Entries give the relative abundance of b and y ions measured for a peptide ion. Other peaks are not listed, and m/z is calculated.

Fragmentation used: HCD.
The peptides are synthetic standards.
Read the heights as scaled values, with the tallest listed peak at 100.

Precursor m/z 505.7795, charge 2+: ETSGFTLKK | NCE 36
147.113 58 y1
231.098 15 b2
275.208 82 y2
318.708 9 y5(2+)
347.218 14 y6(2+)
388.292 35 y3
390.734 31 y7(2+)
441.258 11 y8(2+)
489.340 81 y4
636.408 35 y5
693.429 69 y6
780.461 100 y7
864.446 4 b8
881.509 12 y8

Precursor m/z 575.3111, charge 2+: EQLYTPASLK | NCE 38
147.113 16 y1
258.108 32 b2
258.163 2 y5(2+)
260.197 12 y2
347.229 30 y3
371.193 3 b3
418.266 10 y4
515.319 100 y5
616.366 41 y6
779.430 27 y7
892.514 18 y8

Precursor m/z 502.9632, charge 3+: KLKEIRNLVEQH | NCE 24
156.077 88 y1
242.186 12 b2
284.135 17 y2
413.178 4 y3
498.322 8 b8(2+)
499.324 21 b4
504.783 79 y8(2+)
512.246 8 y4
547.856 12 b9(2+)
569.304 21 y9(2+)
612.377 58 b10(2+)
633.352 100 y10(2+)
676.406 96 b11(2+)
689.894 100 y11(2+)

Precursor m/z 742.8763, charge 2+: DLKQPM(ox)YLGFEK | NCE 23
357.213 29 b3
480.245 14 y4
485.272 64 b4
628.821 57 y10(2+)
685.363 50 y11(2+)
1000.481 100 y8
1128.539 29 y9

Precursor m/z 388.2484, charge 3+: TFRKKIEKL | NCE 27
132.102 27 y1
249.123 3 b2
251.665 3 y4(2+)
260.197 17 y2
267.163 3 b4(2+)
315.713 9 y5(2+)
331.211 41 b5(2+)
379.760 3 y6(2+)
387.753 17 b6(2+)
389.239 15 y3
405.224 5 b3
452.274 24 b7(2+)
457.811 21 y7(2+)
502.324 21 y4
516.322 100 b8(2+)
531.345 50 y8(2+)
533.319 22 b4
630.419 4 y5
661.414 10 b5
774.498 8 b6
903.541 13 b7

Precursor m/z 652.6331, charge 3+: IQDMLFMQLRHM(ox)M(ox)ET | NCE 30
120.066 15 y1
242.150 52 b2
357.177 28 b3
396.144 9 y3
488.217 6 b4
543.179 9 y4
604.765 15 y9(2+)
678.299 36 y10(2+)
680.238 8 y5
734.841 34 y11(2+)
780.878 4 b12(2+)
800.361 25 y12(2+)
836.339 10 y6
857.875 100 y13(2+)
921.904 33 y14(2+)
949.423 9 y7
1077.482 9 y8
1208.522 11 y9
1355.590 6 y10